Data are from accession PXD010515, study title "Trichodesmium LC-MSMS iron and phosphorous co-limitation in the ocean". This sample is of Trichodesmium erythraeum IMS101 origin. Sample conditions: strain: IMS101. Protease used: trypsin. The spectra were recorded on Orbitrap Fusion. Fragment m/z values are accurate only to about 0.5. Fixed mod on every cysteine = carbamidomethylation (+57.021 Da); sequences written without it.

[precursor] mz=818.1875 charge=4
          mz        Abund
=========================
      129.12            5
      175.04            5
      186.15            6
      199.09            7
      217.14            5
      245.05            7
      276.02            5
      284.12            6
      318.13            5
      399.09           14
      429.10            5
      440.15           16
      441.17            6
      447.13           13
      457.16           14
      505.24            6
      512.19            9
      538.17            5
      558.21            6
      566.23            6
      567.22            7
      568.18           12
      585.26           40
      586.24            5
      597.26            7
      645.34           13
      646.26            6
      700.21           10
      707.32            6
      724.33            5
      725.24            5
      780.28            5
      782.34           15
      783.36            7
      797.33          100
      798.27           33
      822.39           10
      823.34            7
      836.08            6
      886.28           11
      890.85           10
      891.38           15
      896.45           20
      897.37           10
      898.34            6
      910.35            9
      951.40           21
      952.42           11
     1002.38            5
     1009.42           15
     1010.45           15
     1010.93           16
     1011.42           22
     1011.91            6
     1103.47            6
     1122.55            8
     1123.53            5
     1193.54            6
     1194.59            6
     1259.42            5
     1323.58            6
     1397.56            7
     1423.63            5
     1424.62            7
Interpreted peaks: 175.04 -> y1 | 318.13 -> b3 | 505.24 -> y9^2 | 558.21 -> y5 | 597.26 -> y11^2 | 645.34 -> y6 | 646.26 -> y6 iso1 | 782.34 -> y7 | 783.36 -> y7 iso1 | 891.38 -> y16^2 | 896.45 -> y8 | 897.37 -> y8 iso1 | 1009.42 -> y9 | 1010.93 -> y19^2 | 1193.54 -> y11 | 1423.63 -> y13
First choice: LGFAETFGEIGKPAAPFLTEALLNHSNAVVR 0.99
Mods: none
Elemental formula: C150H233N39O43
Calculated mass: 3268.7244 Da
Precursor error: -1.1 ppm
Intensity explained: 22%
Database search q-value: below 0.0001
Protein match: PBS lyase HEAT-like repeat (Tery_0978, Q117G5)